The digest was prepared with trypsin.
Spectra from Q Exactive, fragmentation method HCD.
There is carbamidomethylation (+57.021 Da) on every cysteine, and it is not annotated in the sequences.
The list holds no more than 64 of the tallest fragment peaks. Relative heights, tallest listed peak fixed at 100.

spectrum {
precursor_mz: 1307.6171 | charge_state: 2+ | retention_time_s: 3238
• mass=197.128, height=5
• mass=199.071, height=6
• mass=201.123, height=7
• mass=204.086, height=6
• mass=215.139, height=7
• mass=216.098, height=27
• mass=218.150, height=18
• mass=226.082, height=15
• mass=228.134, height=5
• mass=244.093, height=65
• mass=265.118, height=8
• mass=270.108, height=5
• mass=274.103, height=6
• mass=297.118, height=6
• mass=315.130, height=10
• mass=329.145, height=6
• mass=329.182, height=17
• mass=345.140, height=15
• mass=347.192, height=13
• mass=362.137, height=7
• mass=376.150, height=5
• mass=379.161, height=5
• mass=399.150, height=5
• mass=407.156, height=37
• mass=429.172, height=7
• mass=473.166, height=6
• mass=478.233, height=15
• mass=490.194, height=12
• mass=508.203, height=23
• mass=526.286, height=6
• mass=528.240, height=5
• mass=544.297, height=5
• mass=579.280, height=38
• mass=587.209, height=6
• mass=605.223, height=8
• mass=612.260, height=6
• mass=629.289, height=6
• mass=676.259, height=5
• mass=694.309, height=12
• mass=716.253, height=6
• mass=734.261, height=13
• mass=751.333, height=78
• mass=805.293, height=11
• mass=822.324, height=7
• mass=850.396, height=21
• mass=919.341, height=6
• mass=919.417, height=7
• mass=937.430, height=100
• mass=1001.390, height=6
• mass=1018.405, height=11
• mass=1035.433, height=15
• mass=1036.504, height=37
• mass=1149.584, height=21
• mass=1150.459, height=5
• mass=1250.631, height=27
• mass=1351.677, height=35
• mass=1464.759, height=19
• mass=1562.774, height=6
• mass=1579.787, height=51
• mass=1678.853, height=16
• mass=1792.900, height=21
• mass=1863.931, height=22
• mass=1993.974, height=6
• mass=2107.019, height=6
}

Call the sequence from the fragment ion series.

The 2+ precursor at m/z 1307.6171 corresponds to a neutral mass of 2613.220 Da.

y ladder (C-terminus first), start = water + proton (19.018):
y2 218.150: +199.132 = tentatively A + K, order unknown
y3 347.192: +129.042 = E
y4 478.233: +131.041 = M
y5 579.280: +101.047 = T
y6 694.309: +115.029 = D
y7 751.333: +57.024 = G
y8 850.396: +99.063 = V
y9 937.430: +87.034 = S
y10 1036.504: +99.074 = V
y11 1149.584: +113.080 = L/I
y12 1250.631: +101.047 = T
y13 1351.677: +101.046 = T
y14 1464.759: +113.082 = L/I
y15 1579.787: +115.028 = D
y16 1678.853: +99.066 = V
y17 1792.900: +114.047 = N
y ion 2107.019: +314.119 = tentatively Q + W, order unknown
Gap between the last y ion and the whole peptide (MH+): 507.21 = an unassigned stretch

b series, reading in from the N-terminus, initial value a proton (1.007):
b2 244.093: +243.086 = tentatively D + Q, or E + N, or G + W, order unknown
b3 407.156: +163.063 = Y
b4 508.203: +101.047 = T
b ion 822.324: +314.121 = tentatively Q + W, order unknown
b ion 1035.433: +213.109 = tentatively G + R, or N + V, order unknown
b ion 1150.459: +115.026 = D

Together the steps give [243.086 Da]YT[314.121 Da]NVDLTTLVSVGDTME[199.132 Da], with each open stretch written as its mass. I and L are not distinguished.

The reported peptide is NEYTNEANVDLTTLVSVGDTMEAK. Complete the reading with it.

The gap of 243.086 is NE, calculated 243.086.
The gap of 314.121 is NEA, calculated 314.123.
The gap of 199.132 is AK, calculated 199.132.
Calculated mass 2613.212 Da; observed 2613.220 Da.

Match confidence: firm, 99%
Peak labels:
y9	937.430
y7	751.333
b2	244.093
y15	1579.787
y5	579.280
y10	1036.504
b3	407.156
y13	1351.677
a2	216.098
y12	1250.631
b4	508.203
y8	850.396
y11	1149.584
y17	1792.900
y14	1464.759
y2	218.150
y3-H2O	329.182
y16	1678.853
b2-H2O	226.082
b9	1035.433
internal-TNE	345.140
y4	478.233
b6-NH3	734.261
y3	347.192
b4-H2O	490.194
y6	694.309
b9-NH3	1018.405
b7-NH3	805.293
internal-NEA	315.130
internal-YT	265.118
b5-NH3	605.223
y2-NH3	201.123
b7	822.324
internal-TME	362.137
internal-LT	215.139
internal-NEAN	429.172
y9-H2O	919.417
internal-NEA-H2O	297.118
internal-GDT	274.103
b8-NH3	919.341
internal-NVD	329.145
y20	2107.019
y15-NH3	1562.774
a3	379.161
internal-LT-H2O	197.128
b10	1150.459